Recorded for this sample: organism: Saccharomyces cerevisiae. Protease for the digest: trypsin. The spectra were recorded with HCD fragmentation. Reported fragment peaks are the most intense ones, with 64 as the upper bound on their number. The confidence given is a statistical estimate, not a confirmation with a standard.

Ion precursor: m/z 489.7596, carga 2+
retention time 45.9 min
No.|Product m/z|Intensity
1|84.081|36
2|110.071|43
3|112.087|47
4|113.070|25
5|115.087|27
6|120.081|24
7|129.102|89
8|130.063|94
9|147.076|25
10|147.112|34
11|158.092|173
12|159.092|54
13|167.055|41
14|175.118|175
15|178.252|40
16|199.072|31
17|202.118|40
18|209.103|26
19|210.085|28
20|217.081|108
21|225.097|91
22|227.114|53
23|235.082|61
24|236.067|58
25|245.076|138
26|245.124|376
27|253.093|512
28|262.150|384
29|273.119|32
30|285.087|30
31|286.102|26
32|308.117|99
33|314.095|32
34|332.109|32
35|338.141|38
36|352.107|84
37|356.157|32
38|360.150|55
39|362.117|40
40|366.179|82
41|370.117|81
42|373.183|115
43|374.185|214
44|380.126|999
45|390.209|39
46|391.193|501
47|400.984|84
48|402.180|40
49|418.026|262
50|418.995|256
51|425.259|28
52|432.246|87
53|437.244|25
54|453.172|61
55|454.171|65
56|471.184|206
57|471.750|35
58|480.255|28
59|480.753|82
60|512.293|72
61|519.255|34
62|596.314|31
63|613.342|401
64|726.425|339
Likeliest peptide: DHITSHLR
Reliability: confident, 99%
Molecular formula: C41H67N15O13
Calculated monoisotopic mass: 977.5043 Da
Error: +0.4 ppm
Intensity explained: 30%
Bond coverage: 6 of 7
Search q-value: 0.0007
Order not fixed by the main ion series: H6-L7
Peak labels: {"175.118": "y1+", "425.259": "y3+", "512.293": "y4+", "613.342": "y5+", "726.425": "y6+", "432.246": "y7++", "253.093": "b2+", "366.179": "b3+", "158.092": "y1-NH3+", "596.314": "y5-NH3+", "235.082": "b2-H2O+", "225.097": "a2+", "480.753": "parent-H2O++", "110.071": "Imm-H", "112.087": "Imm-R-NH3"}